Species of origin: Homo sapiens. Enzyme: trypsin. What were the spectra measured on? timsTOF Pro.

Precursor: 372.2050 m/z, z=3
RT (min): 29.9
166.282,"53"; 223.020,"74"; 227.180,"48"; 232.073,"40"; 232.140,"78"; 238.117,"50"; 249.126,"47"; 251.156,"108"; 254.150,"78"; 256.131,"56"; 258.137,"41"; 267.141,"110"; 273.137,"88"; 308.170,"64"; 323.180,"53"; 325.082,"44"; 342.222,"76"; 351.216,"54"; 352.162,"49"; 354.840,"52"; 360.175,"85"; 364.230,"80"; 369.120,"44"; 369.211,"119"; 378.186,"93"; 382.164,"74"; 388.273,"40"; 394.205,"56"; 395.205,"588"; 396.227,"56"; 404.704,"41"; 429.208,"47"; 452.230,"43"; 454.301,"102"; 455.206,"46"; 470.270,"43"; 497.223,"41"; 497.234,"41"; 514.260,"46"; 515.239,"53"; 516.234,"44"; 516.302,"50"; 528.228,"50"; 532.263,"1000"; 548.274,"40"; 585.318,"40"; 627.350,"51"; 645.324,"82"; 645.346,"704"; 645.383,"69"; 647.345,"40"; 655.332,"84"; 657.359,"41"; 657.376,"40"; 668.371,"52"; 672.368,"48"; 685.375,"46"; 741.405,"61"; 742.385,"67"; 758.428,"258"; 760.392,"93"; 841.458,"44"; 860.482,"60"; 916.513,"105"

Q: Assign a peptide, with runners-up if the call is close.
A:
#1 TPGTLLHYGR (prob. 0.99)

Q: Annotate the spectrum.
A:
532.26 → y4
645.35 → y5
395.21 → y3
758.43 → y6
916.51 → y8
232.14 → y2
741.41 → y6-NH3
256.13 → b3
323.18 → y5++
515.24 → y4-NH3
238.12 → b3-H2O
841.46 → y7-H2O
470.27 → b5

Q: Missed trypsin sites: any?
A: No.

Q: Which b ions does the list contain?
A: b3 and b5.